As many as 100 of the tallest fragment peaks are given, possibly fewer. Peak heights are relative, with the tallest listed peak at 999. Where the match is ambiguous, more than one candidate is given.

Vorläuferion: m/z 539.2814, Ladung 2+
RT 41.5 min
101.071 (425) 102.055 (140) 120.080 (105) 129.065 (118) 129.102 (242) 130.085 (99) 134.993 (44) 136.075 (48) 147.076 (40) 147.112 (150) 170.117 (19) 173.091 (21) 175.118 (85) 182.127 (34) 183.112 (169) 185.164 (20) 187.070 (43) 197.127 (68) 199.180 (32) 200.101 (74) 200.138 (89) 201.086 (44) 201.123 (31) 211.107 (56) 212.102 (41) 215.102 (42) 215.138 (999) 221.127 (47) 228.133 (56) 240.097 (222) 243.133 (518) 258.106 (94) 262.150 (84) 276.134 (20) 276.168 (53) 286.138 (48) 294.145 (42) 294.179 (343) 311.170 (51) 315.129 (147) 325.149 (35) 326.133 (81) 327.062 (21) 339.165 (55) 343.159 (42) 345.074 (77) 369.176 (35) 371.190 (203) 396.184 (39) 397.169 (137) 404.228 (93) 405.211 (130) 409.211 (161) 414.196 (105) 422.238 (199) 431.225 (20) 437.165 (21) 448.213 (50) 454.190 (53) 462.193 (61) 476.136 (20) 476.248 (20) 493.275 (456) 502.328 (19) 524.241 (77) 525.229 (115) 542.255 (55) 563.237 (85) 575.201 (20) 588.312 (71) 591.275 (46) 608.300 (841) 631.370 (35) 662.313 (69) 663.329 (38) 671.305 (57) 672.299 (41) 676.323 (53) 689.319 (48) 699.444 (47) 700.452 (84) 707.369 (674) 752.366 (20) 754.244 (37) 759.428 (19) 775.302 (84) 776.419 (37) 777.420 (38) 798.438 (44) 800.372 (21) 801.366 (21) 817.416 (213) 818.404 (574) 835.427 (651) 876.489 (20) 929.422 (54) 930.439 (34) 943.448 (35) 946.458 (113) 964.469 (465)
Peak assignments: 147.112 -> y1 +K; 294.179 -> y2 +F; 422.238 -> y3 +Q; 493.275 -> y4 +A; 608.300 -> y5 +D; 707.369 -> y6 +V; 835.427 -> y7 +Q; 964.469 -> y8 +E; 243.133 -> b2 +IE; 371.190 -> b3 +Q; 129.102 -> y1-H2O; 130.085 -> y1-NH3; 276.168 -> y2-H2O; 404.228 -> y3-H2O; 405.211 -> y3-NH3; 476.248 -> y4-NH3; 591.275 -> y5-NH3; 817.416 -> y7-H2O; 818.404 -> y7-NH3; 409.211 -> y7-H2O++; 946.458 -> y8-H2O; 215.138 -> a2; 187.070 -> int. DA; 200.101 -> int. AQ; 200.138 -> int. QV-CO; 215.102 -> int. VD; 228.133 -> int. QV; 240.097 -> int. EQ-H2O; 258.106 -> int. EQ; 276.134 -> int. QF; 286.138 -> int. VDA; 315.129 -> int. DAQ; 343.159 -> int. QVD; 414.196 -> int. QVDA; 462.193 -> int. DAQF; 101.071 -> Q immonium; 102.055 -> E immonium; 120.080 -> F immonium
Shortlist:
1. IEQVDAQFK (confidence 99%)
Modified residues: none
Molecular formula: C48H76N12O16
Cleavages seen: 8 of 8
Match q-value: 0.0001
Neutral mass: 1076.548 Da

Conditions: Sample source (organism): Vibrio cholerae O1 biovar El Tor str. N16961. Sample conditions: material: cell lysate immunoprecipitate; genotype: wild type with SPA-tagged vcdP over-expression plasmid; treatment: anti-FLAG pull-down; medium: LB; time: mid-log phase. Proteolysis was carried out with trypsin. The measurements used Q Exactive Plus as the mass spectrometer and HCD for fragmentation.